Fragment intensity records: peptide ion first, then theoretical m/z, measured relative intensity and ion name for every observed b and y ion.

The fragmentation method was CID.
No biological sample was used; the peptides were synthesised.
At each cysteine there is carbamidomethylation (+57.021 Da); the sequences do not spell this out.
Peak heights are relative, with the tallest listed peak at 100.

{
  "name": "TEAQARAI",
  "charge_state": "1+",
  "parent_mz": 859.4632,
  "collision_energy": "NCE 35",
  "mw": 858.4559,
  "masses": [629.373, 657.331, 728.369, 430.193, 501.230, 758.416, 302.135, 359.240, 558.336],
  "heights": [100, 29, 8, 3, 3, 3, 1, 1, 1],
  "label": ["y6", "b6", "b7", "b4", "b5", "y7", "b3", "y3", "y5"]
}

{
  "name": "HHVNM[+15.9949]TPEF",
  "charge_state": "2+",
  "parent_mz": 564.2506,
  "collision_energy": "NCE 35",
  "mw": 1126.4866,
  "masses": [481.711, 392.182, 736.320, 635.272, 374.194, 493.229, 962.415, 275.125, 754.308, 488.236, 368.663, 417.190, 640.265, 853.376, 166.086, 295.129],
  "heights": [100, 67, 64, 16, 14, 14, 7, 6, 6, 5, 3, 3, 2, 2, 1, 1],
  "label": ["b8^2+", "y3", "b6", "b5", "b3", "y4", "b8", "b2", "y6", "b4", "b6^2+", "b7^2+", "y5", "y7", "y1", "y2"]
}

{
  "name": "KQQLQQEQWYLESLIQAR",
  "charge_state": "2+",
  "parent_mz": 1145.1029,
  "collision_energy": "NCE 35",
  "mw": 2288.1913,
  "masses": [1092.605, 1278.684, 929.541, 687.415, 1406.743, 1535.785, 816.457, 1663.844, 1791.902, 1081.055, 1602.791, 1360.664, 1473.749, 1197.601, 1011.522, 1904.986, 1915.991, 487.299, 883.463, 374.215, 600.383, 1802.907, 737.378, 498.303, 1689.823, 626.362, 754.421, 1017.026, 385.219, 703.875, 896.455, 901.957, 952.997, 1022.529, 1058.047, 832.426, 958.499, 801.899, 845.415],
  "heights": [100, 81, 76, 71, 71, 56, 52, 47, 39, 35, 35, 28, 28, 25, 24, 23, 22, 21, 18, 16, 13, 13, 10, 9, 9, 7, 6, 4, 3, 3, 3, 3, 3, 3, 3, 2, 2, 1, 1],
  "label": ["y9", "y10", "y8", "y6", "y11", "y12", "y7", "y13", "y14", "y17^2+", "b12", "b10", "b11", "b9", "b8", "y15", "b15", "y4", "b7", "y3", "y5", "b14", "b11^2+", "b4", "b13", "b5", "b6", "y16^2+", "b3", "y11^2+", "y14^2+", "b14^2+", "y15^2+", "b16^2+", "b17^2+", "y13^2+", "b15^2+", "b12^2+", "b13^2+"]
}

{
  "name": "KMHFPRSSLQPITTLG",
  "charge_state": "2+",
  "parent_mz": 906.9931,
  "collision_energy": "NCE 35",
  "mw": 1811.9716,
  "masses": [869.477, 1212.631, 812.935, 711.887, 842.498, 1269.716, 762.411, 601.356, 777.425, 1084.572, 1416.785, 544.270, 606.819, 655.345, 1422.767, 797.424, 884.456, 397.202, 729.414, 1553.844, 391.219, 542.790, 641.323],
  "heights": [100, 56, 36, 33, 28, 22, 19, 15, 15, 11, 8, 6, 5, 5, 5, 4, 4, 2, 2, 2, 1, 1, 1],
  "label": ["b15^2+", "b10", "b14^2+", "b12^2+", "y8", "y12", "b13^2+", "y6", "y14^2+", "b9", "y13", "b4", "b10^2+", "b11^2+", "b12", "b6", "b7", "b3", "y7", "y14", "y4", "b9^2+", "b5"]
}

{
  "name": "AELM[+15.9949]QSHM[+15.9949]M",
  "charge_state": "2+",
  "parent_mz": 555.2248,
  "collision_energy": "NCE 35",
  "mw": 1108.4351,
  "masses": [455.185, 796.279, 909.363, 960.391, 314.171, 201.087, 480.699, 649.243, 521.185, 434.153, 461.206, 519.706, 589.265, 676.297, 297.094, 813.356, 261.096, 398.643, 407.182],
  "heights": [100, 41, 30, 25, 22, 19, 18, 15, 14, 12, 9, 6, 5, 5, 4, 4, 3, 3, 3],
  "label": ["y7^2+", "y6", "y7", "b8", "b3", "b2", "b8^2+", "y5", "y4", "y3", "b4", "y8^2+", "b5", "b6", "y2", "b7", "y4^2+", "y6^2+", "b7^2+"]
}

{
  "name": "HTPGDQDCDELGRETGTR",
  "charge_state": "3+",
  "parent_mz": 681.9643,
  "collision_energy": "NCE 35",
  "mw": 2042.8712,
  "masses": [903.390, 647.296, 509.767, 768.839, 239.114, 636.274, 953.913, 445.246, 434.236],
  "heights": [100, 13, 10, 10, 8, 6, 6, 3, 2],
  "label": ["y16^2+", "y11^2+", "y9^2+", "y13^2+", "b2", "b6", "y17^2+", "y8^2+", "y4"]
}

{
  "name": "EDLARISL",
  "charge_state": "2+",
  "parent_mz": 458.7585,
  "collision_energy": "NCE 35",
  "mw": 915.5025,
  "masses": [219.134, 488.319, 559.356, 393.211, 332.218, 672.440, 785.415, 336.724, 245.077, 394.237, 698.383, 132.102, 358.161, 585.299, 429.198, 349.695],
  "heights": [100, 70, 48, 30, 28, 23, 17, 16, 14, 14, 13, 12, 9, 6, 4, 1],
  "label": ["y2", "y4", "y5", "b7^2+", "y3", "y6", "b7", "y6^2+", "b2", "y7^2+", "b6", "y1", "b3", "b5", "b4", "b6^2+"]
}

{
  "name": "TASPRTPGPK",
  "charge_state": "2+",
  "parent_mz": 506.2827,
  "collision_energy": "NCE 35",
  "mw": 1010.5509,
  "masses": [420.240, 376.724, 752.441, 499.287, 839.473, 398.240, 768.400, 455.759, 614.326, 173.092, 244.166, 260.124, 655.389, 433.230, 301.187, 356.193, 513.278, 711.378, 910.510, 147.113, 865.453],
  "heights": [100, 40, 35, 34, 27, 16, 16, 12, 12, 10, 7, 6, 6, 4, 3, 2, 2, 2, 2, 1, 1],
  "label": ["y8^2+", "y7^2+", "y7", "y5", "y8", "y4", "b8", "y9^2+", "b6", "b2", "y2", "b3", "y6", "b9^2+", "y3", "b7^2+", "b5", "b7", "y9", "y1", "b9"]
}

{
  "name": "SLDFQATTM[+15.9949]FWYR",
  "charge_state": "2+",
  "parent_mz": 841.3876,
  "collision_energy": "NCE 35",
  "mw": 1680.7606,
  "masses": [1020.461, 1091.498, 919.413, 671.330, 818.365, 797.872, 524.262, 1219.556, 338.182, 763.362, 1011.445, 1344.593, 662.314, 683.816, 591.277, 741.330, 1158.514, 316.150, 463.219, 1366.625, 1507.656, 610.282, 864.410, 460.210, 510.734, 546.253, 1481.652],
  "heights": [100, 100, 67, 59, 52, 48, 44, 44, 37, 33, 33, 33, 30, 30, 22, 22, 22, 19, 15, 15, 15, 11, 11, 7, 7, 7, 4],
  "label": ["y7", "y8", "y6", "y4", "y5", "y12^2+", "y3", "y9", "y2", "b7", "b9", "b11", "b6", "y10^2+", "b5", "y11^2+", "b10", "b3", "b4", "y10", "b12", "y9^2+", "b8", "y6^2+", "y7^2+", "y8^2+", "y11"]
}